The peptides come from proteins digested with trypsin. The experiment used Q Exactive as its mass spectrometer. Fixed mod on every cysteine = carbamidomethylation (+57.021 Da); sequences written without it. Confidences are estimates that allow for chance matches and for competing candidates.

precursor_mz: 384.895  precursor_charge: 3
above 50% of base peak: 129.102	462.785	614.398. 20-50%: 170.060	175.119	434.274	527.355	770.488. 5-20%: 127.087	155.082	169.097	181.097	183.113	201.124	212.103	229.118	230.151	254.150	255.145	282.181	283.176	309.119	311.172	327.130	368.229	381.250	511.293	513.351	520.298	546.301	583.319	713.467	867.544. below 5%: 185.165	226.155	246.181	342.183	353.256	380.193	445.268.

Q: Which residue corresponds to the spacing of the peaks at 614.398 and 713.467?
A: The two peaks differ by 99.069; this matches valine (V), residue mass 99.068.

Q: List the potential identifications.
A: LDGPGVTKPLR, probability 0.99

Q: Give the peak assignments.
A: 127.087 internal GP-CO, 155.082 internal GP, 175.119 y1, 201.124 a2, 212.103 internal GPG, 226.155 internal KP, 229.118 b2, 230.151 internal TK, 254.150 internal PGV, 311.172 internal GPGV, 327.130 internal DGPG, 368.229 y3-NH3, 434.274 y8++, 462.785 y9++, 511.293 y10-H2O++, 513.351 y4, 520.298 y10++, 614.398 y5, 713.467 y6, 770.488 y7, 867.544 y8

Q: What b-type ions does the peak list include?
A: b2.

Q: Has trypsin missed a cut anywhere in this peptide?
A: Missed sites: 0.

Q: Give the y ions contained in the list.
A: y1, y4, y5, y6, y7, y8, y9 and y10.

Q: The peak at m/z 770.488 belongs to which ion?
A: m/z 770.488 is y7: the last 7 residues (GVTKPLR), charge 1+.